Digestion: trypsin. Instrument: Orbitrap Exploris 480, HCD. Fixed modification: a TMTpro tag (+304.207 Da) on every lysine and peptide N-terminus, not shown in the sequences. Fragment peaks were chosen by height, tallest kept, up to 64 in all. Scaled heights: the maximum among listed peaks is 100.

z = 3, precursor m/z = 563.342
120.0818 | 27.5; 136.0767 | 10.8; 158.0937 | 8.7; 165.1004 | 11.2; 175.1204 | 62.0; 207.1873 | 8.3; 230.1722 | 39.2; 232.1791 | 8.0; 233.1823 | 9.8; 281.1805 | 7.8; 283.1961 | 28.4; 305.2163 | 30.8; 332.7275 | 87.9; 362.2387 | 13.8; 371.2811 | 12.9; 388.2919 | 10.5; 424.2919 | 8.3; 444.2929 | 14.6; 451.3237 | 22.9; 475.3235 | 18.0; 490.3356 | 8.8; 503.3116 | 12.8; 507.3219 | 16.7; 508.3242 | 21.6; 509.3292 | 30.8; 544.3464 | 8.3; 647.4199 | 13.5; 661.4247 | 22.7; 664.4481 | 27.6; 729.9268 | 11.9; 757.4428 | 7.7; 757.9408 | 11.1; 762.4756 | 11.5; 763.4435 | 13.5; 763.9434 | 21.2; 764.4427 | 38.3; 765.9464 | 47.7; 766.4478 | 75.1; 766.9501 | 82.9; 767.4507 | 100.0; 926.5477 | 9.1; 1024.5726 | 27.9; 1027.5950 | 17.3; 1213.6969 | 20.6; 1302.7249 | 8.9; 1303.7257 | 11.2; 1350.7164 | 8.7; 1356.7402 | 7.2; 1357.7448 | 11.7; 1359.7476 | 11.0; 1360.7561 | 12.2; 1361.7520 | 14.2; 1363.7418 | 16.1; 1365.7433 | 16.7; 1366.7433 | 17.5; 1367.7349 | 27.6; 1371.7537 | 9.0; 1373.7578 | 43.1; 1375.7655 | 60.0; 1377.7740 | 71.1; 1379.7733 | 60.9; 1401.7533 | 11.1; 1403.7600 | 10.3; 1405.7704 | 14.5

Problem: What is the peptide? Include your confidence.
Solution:
- GLSVTFDGKR (near certain)

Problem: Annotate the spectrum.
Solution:
* 120.0818 = imm. F
* 158.0937 = y1-NH3
* 175.1204 = y1
* 305.2163 = whole tag
* 332.7275 = y3²⁺
* 362.2387 = b1
* 475.3235 = b2
* 544.3464 = b3-H2O
* 647.4199 = y3-NH3
* 661.4247 = b4
* 664.4481 = y3
* 762.4756 = b5
* 926.5477 = y5
* 1024.5726 = b7
* 1027.5950 = y6
* 1213.6969 = y8